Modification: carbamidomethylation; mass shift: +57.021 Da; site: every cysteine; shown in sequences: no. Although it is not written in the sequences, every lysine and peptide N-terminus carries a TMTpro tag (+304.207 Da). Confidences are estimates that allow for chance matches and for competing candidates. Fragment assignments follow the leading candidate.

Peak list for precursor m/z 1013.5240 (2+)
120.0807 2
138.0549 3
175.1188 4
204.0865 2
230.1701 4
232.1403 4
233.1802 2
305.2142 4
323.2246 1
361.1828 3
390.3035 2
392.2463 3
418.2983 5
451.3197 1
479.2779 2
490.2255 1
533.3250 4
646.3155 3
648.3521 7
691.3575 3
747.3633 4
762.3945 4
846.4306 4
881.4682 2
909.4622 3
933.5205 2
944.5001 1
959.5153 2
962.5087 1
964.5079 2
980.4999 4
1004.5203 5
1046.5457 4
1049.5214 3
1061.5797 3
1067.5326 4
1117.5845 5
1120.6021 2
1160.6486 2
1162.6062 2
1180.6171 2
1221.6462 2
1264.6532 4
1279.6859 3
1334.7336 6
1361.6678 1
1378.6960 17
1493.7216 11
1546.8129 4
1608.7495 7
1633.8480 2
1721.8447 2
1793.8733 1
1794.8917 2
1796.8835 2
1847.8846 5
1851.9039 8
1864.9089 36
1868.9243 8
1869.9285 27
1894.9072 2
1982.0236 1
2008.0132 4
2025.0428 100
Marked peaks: Imm-F 120.0807, y1 175.1188, y2 232.1403, tag ion 305.2142, y3 361.1828, a1 390.3035, b1 418.2983, y4 490.2255, b2 533.3250, y6 646.3155, b3 648.3521, y7 747.3633, b4 762.3945, y8 846.4306, a5 881.4682, b5 909.4622, y9 959.5153, b6 980.4999, parent-H2O²⁺ 1004.5203, y10 1046.5457, b7-H2O 1049.5214, b7 1067.5326, y11 1117.5845, b8-H2O 1162.6062, b8 1180.6171, y12 1264.6532, b9 1279.6859, y13-NH3 1361.6678, y13 1378.6960, y14 1493.7216, y15 1608.7495, b14 1794.8917
Putative peptide: LDDNFASIVTGVEEGR (99%)
Calculated mass: 2025.0339 Da
Precursor error: -0.2 ppm
Share of listed intensity explained: 35%
Bonds covered: 14 of 15
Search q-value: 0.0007
Observed mass: 2025.033 Da
Termini: one end was not made by the enzyme
Residues whose order the peaks leave open: G11-V12

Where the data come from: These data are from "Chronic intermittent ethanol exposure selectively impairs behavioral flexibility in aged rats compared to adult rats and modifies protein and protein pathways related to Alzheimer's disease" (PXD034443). Organism of origin: Rattus norvegicus. Conditions of this sample: material: hippocampus; time: young adult (8 weeks old at start); tmt mix: ethanol gavage and water gavage rats; fraction: 20. The digestion used trypsin. These spectra were measured on Q Exactive HF.